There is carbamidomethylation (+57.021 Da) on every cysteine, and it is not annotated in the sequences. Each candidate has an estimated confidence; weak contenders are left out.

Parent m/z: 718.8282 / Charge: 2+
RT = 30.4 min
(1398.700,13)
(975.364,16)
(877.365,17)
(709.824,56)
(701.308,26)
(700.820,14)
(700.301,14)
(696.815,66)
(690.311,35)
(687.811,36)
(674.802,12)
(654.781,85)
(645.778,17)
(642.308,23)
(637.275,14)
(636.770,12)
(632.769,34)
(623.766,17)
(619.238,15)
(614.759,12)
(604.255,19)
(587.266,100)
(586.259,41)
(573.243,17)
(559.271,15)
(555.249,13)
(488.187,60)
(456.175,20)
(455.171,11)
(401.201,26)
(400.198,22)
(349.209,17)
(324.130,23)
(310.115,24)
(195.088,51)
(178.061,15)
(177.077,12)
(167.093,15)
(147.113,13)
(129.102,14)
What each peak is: y1 at 147.113, y3 at 349.209, y11 2+ at 690.311, b2 at 195.088, b3 at 310.115, b8 at 975.364, b8 2+ at 488.187, b11 2+ at 645.778, y1-H2O at 129.102, b2-H2O at 177.077, b11-H2O 2+ at 636.770, a2 at 167.093, p-H2O 2+ at 709.824, b11-H2O 2+ isotope at 637.275
Peptide matches:
1. GHDVHLYDITTK + a calcium ion in place of two protons (+37.947 Da) (site open), 90%
Precursor neutral mass: 1435.642 Da

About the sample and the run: organism=Dicentrarchus labrax. Conditions of this sample: material: blood serum. Digestion of the proteins employed trypsin. Source instrument: Orbitrap Exploris 480.